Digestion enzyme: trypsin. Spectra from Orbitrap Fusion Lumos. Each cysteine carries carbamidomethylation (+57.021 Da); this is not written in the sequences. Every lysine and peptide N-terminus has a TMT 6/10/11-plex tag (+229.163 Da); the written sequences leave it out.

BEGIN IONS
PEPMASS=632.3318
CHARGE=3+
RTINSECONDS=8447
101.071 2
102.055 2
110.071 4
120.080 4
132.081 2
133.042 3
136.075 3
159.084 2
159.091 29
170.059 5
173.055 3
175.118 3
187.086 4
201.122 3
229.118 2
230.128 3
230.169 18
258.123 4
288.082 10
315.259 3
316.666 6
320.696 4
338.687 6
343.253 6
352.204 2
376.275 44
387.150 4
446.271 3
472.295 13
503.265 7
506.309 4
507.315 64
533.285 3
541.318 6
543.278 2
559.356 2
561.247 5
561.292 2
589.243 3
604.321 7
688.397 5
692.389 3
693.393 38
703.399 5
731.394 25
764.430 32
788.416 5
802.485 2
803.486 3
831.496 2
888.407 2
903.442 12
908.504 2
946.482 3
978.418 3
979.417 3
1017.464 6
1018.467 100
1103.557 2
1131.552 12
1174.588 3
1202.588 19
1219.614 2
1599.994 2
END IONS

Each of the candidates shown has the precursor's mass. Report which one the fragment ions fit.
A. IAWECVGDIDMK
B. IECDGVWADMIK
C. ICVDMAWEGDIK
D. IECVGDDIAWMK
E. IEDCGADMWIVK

It is D, IECVGDDIAWMK.

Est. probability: 0.99
Peak annotations: immonium E (102.06), immonium C(cam) (133.04), immonium W (159.09), int. GD (173.06), int. DI-CO (201.12), int. DI (229.12), int. AW-CO (230.13), whole tag (230.17), int. AW (258.12), int. GDD (288.08), a1 (315.26), y3-NH3 2+ (338.69), b1 (343.25), y1 (376.28), int. VGDD (387.15), b2 (472.30), y2 (507.32), y3 (693.39), a4 (703.40), b4 (731.39), y4 (764.43), b5 (788.42), b6 (903.44), b7 (1018.47), a8 (1103.56), b8 (1131.55), a9 (1174.59), b9 (1202.59)